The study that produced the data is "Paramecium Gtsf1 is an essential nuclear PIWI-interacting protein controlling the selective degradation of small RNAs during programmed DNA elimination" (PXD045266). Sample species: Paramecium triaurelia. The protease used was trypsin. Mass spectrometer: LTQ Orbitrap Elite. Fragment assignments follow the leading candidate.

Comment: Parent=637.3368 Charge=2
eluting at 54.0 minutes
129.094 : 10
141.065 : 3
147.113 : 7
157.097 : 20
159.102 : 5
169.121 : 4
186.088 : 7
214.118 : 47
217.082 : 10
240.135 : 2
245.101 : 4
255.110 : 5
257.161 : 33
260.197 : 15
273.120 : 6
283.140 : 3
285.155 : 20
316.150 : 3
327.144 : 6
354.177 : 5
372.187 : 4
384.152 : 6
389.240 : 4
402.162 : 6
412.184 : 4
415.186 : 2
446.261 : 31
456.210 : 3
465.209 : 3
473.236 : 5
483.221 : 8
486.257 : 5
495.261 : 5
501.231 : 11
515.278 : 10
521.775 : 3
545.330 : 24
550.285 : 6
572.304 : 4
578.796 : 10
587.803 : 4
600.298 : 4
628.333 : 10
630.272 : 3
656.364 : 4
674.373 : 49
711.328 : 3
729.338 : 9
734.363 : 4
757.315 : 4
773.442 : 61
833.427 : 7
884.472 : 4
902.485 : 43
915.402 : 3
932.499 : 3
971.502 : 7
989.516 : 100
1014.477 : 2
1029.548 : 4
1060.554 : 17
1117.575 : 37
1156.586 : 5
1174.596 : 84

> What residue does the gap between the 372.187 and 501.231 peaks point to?
The residue matching the gap of 129.044 is glutamate (E), residue mass 129.043.

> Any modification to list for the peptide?
None to report.

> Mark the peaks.
147.113: y1 +K, 260.197: y2 +I, 389.240: y3 +E, 446.261: y4 +G, 545.330: y5 +V, 674.373: y6 +E, 773.442: y7 +V, 902.485: y8 +E, 989.516: y9 +S, 495.261: y9++, 1060.554: y10 +A, 1117.575: y11 +G, 1174.596: y12 +G, 587.803: y12++, 157.097: b2 +VG, 214.118: b3 +G, 285.155: b4 +A, 372.187: b5 +S, 501.231: b6 +E, 600.298: b7 +V, 729.338: b8 +E, 1014.477: b11 +VGE, 656.364: y6-H2O, 884.472: y8-H2O, 971.502: y9-H2O, 486.257: y9-H2O++, 521.775: y10-H2O++, 550.285: y11-H2O++, 1156.586: y12-H2O, 578.796: y12-H2O++, 354.177: b5-H2O, 483.221: b6-H2O, 711.328: b8-H2O, 257.161: a4, 473.236: a6, 572.304: a7, 628.333: precursor-H2O++, 186.088: internal GGA, 217.082: internal SE, 273.120: internal GGAS, 316.150: internal SEV, 415.186: internal EVGE

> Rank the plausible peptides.
VGGASEVEVGEIK
Confidence: near certain
Also possible: none found